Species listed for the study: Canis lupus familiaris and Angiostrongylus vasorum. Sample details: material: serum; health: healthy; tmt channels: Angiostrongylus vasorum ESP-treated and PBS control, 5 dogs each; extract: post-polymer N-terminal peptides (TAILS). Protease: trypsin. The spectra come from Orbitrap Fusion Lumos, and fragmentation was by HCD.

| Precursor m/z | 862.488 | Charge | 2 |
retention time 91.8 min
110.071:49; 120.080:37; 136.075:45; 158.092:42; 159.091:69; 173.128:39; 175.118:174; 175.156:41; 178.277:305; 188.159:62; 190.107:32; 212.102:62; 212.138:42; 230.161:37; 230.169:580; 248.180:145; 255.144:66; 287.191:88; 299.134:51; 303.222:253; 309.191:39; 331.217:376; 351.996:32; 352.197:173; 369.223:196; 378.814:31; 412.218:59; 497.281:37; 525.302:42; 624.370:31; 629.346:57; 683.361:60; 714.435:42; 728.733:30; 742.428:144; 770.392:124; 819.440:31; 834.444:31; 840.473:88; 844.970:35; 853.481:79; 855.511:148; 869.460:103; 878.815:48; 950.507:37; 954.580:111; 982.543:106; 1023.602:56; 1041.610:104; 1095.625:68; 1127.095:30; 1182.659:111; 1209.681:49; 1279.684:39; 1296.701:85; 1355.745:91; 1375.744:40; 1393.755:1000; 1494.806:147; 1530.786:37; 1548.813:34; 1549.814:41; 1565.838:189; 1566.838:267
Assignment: [TMT6plex]-TPNSLLVSWQPPR
Confidence in the match: confident
Mods: a TMT 6/10/11-plex tag on the N-terminus
Molecular formula: C76[13C]4H127N20[15N]O21
Explained intensity: 70%
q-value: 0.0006
Stretches of unproven order: none
Annotation:
mz,ion
175.118,y1
369.223,y3
497.281,y4
683.361,y5
770.392,y6
869.460,y7
982.543,y8
1095.625,y9
1182.659,y10
1296.701,y11
1393.755,y12
331.217,b1
629.346,b4
742.428,b5
855.511,b6
954.580,b7
1041.610,b8
1355.745,b10
158.092,y1-NH3
255.144,y2-NH3
352.197,y3-NH3
1279.684,y11-NH3
1375.744,y12-H2O
1023.602,b8-H2O
1209.681,b9-H2O
303.222,a1
714.435,a5
853.481,parent-H2O^2
212.102,internal PN
299.134,internal PNS
412.218,internal PNSL
525.302,internal PNSLL
624.370,internal PNSLLV
159.091,imm. W
230.169,intact tag